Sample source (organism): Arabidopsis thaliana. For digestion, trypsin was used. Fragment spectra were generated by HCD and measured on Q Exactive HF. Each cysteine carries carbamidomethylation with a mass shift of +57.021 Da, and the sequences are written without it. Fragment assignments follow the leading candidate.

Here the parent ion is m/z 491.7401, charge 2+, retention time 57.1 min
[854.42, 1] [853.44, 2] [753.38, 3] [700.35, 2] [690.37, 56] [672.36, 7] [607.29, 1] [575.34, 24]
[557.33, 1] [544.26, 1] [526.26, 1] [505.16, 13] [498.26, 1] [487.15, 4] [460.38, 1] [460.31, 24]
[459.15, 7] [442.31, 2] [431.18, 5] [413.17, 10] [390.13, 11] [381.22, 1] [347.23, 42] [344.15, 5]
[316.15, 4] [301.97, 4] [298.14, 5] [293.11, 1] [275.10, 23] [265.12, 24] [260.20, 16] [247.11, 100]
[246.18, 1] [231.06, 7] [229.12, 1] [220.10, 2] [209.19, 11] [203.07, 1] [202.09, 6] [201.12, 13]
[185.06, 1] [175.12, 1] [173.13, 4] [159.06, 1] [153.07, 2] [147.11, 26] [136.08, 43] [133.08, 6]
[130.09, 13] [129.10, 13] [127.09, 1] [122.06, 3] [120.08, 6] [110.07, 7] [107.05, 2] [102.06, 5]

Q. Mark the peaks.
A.
147.11 → y1 +K
260.20 → y2 +L
347.23 → y3 +S
460.31 → y4 +L
575.34 → y5 +D
690.37 → y6 +D
853.44 → y7 +Y
293.11 → b2 +EY
129.10 → y1-18
130.09 → y1-17
442.31 → y4-18
557.33 → y5-18
672.36 → y6-18
275.10 → b2-18
390.13 → b3-18
505.16 → b4-18
102.06 → a1
265.12 → a2
173.13 → int LS-28
201.12 → int LS
203.07 → int DD-28
229.12 → int DL
231.06 → int DD
298.14 → int DLS-18
316.15 → int DLS
344.15 → int DDL
431.18 → int DDLS
136.08 → Y immonium

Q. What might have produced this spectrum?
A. EYDDLSLK, 99%

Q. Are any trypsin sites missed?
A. None were missed.

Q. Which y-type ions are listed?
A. y1, y2, y3, y4, y5, y6 and y7.